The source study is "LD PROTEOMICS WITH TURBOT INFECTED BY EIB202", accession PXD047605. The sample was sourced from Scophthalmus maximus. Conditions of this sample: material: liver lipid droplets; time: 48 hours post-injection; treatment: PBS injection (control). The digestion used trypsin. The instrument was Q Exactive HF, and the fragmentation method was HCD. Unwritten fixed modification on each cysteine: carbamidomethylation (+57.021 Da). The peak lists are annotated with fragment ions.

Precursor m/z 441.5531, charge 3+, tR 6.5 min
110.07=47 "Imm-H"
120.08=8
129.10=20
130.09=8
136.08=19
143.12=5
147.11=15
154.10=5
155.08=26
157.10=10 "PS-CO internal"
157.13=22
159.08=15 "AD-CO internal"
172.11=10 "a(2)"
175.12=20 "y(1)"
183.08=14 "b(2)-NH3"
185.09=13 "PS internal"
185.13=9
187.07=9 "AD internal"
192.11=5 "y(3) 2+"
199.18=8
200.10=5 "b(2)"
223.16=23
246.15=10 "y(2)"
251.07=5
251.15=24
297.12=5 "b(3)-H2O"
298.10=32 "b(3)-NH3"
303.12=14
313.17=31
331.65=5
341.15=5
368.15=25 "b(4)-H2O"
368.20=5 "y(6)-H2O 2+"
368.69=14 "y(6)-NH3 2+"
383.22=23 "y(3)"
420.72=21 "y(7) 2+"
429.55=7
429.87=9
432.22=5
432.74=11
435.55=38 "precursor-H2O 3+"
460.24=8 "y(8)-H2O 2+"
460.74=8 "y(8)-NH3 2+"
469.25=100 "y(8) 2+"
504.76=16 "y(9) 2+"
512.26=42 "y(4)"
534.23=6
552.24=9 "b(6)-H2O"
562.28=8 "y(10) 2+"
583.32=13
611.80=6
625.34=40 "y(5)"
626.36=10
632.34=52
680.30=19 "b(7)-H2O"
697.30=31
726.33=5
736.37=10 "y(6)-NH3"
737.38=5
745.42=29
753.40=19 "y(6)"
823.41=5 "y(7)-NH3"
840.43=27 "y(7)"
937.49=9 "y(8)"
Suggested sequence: QADAPSQLEHAR [99%]
Monoisotopic mass: 1321.6375 Da
Source protein: Apolipoprotein AI (F2P81_017461, A0A2U9B5W9)
Peptide ends: one end was not made by the enzyme
Residues the ladder does not order: Q1-A2